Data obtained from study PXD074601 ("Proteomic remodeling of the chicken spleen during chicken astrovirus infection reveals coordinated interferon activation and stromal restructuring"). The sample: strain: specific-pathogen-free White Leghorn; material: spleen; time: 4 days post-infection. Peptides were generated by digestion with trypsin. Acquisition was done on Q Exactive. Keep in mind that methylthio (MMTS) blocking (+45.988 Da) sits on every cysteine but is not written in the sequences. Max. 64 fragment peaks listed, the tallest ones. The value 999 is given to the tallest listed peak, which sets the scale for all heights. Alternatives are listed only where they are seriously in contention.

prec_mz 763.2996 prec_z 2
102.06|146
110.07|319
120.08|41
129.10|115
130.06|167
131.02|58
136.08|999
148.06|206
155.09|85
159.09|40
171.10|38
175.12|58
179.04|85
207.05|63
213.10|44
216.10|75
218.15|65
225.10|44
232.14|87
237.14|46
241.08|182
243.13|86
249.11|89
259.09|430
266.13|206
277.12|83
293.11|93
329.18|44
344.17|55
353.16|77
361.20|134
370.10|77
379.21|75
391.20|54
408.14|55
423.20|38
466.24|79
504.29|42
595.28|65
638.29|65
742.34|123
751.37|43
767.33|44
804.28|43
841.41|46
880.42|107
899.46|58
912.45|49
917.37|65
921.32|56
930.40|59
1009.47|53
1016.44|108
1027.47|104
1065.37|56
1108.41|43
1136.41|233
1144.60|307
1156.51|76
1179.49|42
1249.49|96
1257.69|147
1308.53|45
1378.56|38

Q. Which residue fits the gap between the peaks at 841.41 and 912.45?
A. The gap is 71.04, which matches alanine (A), residue mass 71.04.

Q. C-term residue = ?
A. The residue is glutamate (E).

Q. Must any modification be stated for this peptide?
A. Negative.

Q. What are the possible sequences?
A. GCYEDAVHSGALEE
Match confidence: 0.99

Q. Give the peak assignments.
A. 136.08 [Y immonium] | 259.09 [y2-H2O] | 110.07 [H immonium] | 1136.41 [b11] | 148.06 [y1] | 102.06 [E immonium] | 742.34 [y7] | 1027.47 [y10] | 1249.49 [b12] | 293.11 [int. YE] | 243.13 [int. LE] | 353.16 [int. HSGA] | 1156.51 [y11] | 216.10 [int. SGA] | 1065.37 [b10] | 921.32 [b8] | 408.14 [int. YED] | 1009.47 [y10-H2O] | 912.45 [y9] | 237.14 [int. VH] | 841.41 [y8] | 225.10 [int. HS] | 329.18 [int. SGAL] | 423.20 [int. DAVH] | 1378.56 [b13]

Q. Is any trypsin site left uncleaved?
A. Zero missed sites.

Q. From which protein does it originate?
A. T-complex protein 1 subunit alpha (TCP1, Q5ZMG9), residues 545 to 558.

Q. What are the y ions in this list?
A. y1, y7, y8, y9, y10 and y11.